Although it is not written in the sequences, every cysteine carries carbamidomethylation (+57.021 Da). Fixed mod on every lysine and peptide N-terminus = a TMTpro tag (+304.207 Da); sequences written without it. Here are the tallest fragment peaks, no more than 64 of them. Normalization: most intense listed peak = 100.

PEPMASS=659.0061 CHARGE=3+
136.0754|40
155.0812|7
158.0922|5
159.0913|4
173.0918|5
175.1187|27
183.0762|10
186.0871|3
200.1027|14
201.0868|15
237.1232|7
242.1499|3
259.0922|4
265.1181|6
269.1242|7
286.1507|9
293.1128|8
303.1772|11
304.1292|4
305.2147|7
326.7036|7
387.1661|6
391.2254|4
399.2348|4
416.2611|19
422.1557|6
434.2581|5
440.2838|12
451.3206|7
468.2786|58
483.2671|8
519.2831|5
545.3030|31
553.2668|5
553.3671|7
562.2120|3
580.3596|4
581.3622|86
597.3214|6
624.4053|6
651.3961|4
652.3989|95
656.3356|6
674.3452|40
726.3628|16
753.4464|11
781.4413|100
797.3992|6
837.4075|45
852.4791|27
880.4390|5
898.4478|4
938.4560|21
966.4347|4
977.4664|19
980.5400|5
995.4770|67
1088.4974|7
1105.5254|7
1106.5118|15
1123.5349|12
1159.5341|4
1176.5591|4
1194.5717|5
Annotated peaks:
* 781.4413 = b4
* 652.3989 = b3
* 581.3622 = b2
* 995.4770 = y8
* 468.2786 = b1
* 837.4075 = y6
* 674.3452 = y5
* 136.0754 = immonium Y
* 545.3030 = y4
* 175.1187 = y1
* 852.4791 = b5
* 938.4560 = y7
* 416.2611 = y3
* 977.4664 = y8-H2O
* 201.0868 = int(AE)
* 1106.5118 = y9-NH3
* 200.1027 = int(AQ)
* 1123.5349 = y9
* 440.2838 = a1
* 753.4464 = a4
* 303.1772 = y2
* 183.0762 = int(AE-H2O)
* 286.1507 = y2-NH3
* 293.1128 = int(YE)
* 305.2147 = whole tag
* 553.3671 = a2
* 237.1232 = int(TY-CO)
* 1105.5254 = y9-H2O
* 656.3356 = y5-H2O
* 624.4053 = a3
* 265.1181 = int(TY)
* 422.1557 = int(YEE)
* 173.0918 = int(AE-CO)
* 1194.5717 = y10
* 980.5400 = b6
* 158.0922 = y1-NH3
* 553.2668 = y9-H2O^2
* 259.0922 = int(EE)
* 399.2348 = y3-NH3
* 1176.5591 = y10-H2O
* 242.1499 = int(LQ)
* 186.0871 = int(QG)
Sequence: YLAEAQGTYEELQR
Posterior probability: 99%
Modifications: only the fixed ones; Mass error: -2.8 ppm; Intensity explained: 88%; Cleavages seen: 13 of 13; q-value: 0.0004; Protein: DNA polymerase subunit gamma-1 (POLG, P54098); Protein positions: 444-457; Observed mass: 1973.996 Da; Order not shown by the fragments: none

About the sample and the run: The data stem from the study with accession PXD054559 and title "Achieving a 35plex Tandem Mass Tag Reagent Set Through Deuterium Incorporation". The sample comes from Homo sapiens. Conditions of this sample: material: cells. Proteins were proteolysed with trypsin. The technique used to fragment the peptides was HCD.